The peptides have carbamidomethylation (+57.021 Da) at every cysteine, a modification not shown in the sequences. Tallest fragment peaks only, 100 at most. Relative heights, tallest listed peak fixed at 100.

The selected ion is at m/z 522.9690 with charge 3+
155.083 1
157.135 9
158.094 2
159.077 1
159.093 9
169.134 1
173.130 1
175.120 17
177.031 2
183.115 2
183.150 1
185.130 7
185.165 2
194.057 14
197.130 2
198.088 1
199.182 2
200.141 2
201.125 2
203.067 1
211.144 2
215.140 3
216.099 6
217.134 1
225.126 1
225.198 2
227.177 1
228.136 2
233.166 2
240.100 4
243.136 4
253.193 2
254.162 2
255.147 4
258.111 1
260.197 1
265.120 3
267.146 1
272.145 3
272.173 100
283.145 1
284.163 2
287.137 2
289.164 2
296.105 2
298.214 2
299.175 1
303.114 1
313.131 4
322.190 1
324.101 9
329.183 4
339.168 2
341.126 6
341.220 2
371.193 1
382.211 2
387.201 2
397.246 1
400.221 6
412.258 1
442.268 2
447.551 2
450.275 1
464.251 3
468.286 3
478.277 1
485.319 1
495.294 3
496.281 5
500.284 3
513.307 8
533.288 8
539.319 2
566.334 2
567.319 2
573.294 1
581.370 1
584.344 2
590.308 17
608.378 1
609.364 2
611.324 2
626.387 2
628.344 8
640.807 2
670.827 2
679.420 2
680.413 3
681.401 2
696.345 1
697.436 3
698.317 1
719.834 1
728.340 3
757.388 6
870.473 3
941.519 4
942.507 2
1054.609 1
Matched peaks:
  175.12 y1
  272.17 y2
  387.20 y3
  500.28 y4
  628.34 y5
  757.39 y6
  870.47 y7
  941.52 y8
  584.34 y10^2
  185.13 b2
  400.22 b4
  513.31 b5
  626.39 b6
  697.44 b7
  158.09 y1-NH3
  254.16 y2-H2O
  255.15 y2-NH3
  611.32 y5-NH3
  382.21 b4-H2O
  495.29 b5-H2O
  496.28 b5-NH3
  608.38 b6-H2O
  609.36 b6-NH3
  679.42 b7-H2O
  157.14 a2
  198.09 int. TN-H2O
  199.18 int. LL-CO
  200.14 int. NL-CO
  215.14 int. LE-CO
  216.10 int. TN
  225.13 int. LE-H2O
  227.18 int. LL
  228.14 int. NL
  240.10 int. EQ-H2O
  243.14 int. LE
  258.11 int. EQ
  287.14 int. ATN
  298.21 int. LLA
  329.18 int. TNL
  341.22 int. NLL
  371.19 int. LEQ
  412.26 int. NLLA
  442.27 int. TNLL
Top hit: LATNLLALEQLDPR
ID confidence: almost certain, 99%
Mods: none; Elemental formula: C69H119N19O22; Calculated monoisotopic mass: 1565.8777 Da; Mass error: +4.8 ppm; Share of listed intensity explained: 62%; Backbone bonds with an ion: 11 of 13; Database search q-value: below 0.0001

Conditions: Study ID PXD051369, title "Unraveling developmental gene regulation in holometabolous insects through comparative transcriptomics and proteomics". The sample under study is from Bombyx mori. The sample: material: whole animal; time: egg, freshly laid (white); stage: egg. Protease used: trypsin. Measured on Orbitrap Exploris 480 (HCD).